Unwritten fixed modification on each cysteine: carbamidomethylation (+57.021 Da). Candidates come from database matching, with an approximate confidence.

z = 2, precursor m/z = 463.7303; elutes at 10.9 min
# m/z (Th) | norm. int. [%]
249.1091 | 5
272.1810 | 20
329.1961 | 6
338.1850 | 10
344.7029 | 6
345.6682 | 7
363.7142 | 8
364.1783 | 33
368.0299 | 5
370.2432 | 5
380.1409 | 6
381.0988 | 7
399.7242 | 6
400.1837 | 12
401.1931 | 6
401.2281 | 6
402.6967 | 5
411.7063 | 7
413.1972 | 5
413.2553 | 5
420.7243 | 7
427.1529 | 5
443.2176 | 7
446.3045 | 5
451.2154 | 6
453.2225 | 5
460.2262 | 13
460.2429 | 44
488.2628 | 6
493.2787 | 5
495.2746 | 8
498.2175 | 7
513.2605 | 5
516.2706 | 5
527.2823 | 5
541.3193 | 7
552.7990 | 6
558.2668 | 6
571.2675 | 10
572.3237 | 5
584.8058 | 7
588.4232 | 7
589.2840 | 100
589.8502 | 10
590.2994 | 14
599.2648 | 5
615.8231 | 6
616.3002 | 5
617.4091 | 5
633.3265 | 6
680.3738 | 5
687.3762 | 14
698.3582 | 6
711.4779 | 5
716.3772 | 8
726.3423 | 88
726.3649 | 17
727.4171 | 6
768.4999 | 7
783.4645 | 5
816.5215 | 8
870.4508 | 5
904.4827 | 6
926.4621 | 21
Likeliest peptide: SLHEMGPR (prob. 90%)
PTMs: none; Theoretical neutral mass: 925.4440 Da; Precursor error: +2.2 ppm; Cleavages seen: 4 of 7; Stretches of unproven order: S1-L2, G6-R8
Explained peaks: 329.1961 y3 | 460.2429 y4 | 589.2840 y5 | 726.3423 y6 | 338.1850 b3 | 571.2675 y5-18 | 411.7063 y7-17^2+ | 926.4621 prec

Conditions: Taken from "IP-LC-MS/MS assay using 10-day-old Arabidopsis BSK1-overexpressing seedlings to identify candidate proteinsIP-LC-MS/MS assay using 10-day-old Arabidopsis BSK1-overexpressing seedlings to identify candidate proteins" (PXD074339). Derived from Arabidopsis thaliana. Recorded for this sample: material: seedlings; time: 10 days; extract: anti-GFP immunoprecipitation. Proteolytic enzyme: trypsin. MS/MS on timsTOF Pro, fragmentation by CID.